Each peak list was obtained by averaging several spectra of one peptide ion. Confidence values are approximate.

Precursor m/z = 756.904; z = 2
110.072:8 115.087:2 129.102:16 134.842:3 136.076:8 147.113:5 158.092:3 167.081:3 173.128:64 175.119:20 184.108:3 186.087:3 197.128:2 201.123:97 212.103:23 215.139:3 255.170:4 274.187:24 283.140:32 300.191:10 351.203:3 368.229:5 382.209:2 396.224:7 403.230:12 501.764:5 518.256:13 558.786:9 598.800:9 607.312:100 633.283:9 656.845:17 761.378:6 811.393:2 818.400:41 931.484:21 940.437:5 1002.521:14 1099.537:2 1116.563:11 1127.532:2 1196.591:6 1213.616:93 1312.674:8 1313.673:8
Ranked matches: {"SIVPNALGKDDEVR": 0.99}
Intensity explained: 91%; Protein: Formate acetyltransferase 1 (pflB, P09373); Position in protein: 669-682; Protein's organism: Escherichia coli
Identified fragments:
ion	m/z
y1-NH3	158.092
a2	173.128
y1	175.119
internal-PN-CO	184.108
internal-NA	186.087
internal-VP	197.128
b2	201.123
internal-PN	212.103
y2	274.187
internal-PNA	283.140
b3	300.191
internal-VPNA	382.209
internal-PNAL	396.224
y3	403.230
y9²⁺	501.764
y4	518.256
y10²⁺	558.786
y11-NH3²⁺	598.800
y11²⁺	607.312
y5	633.283
y12²⁺	656.845
y6	761.378
y7	818.400
y8	931.484
y9	1002.521
y10-NH3	1099.537
y10	1116.563
y11-NH3	1196.591
y11	1213.616
y12	1312.674
y12 M+1	1313.673

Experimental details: In terms of species, the sample is from Escherichia coli. Note that fragmentation was by HCD.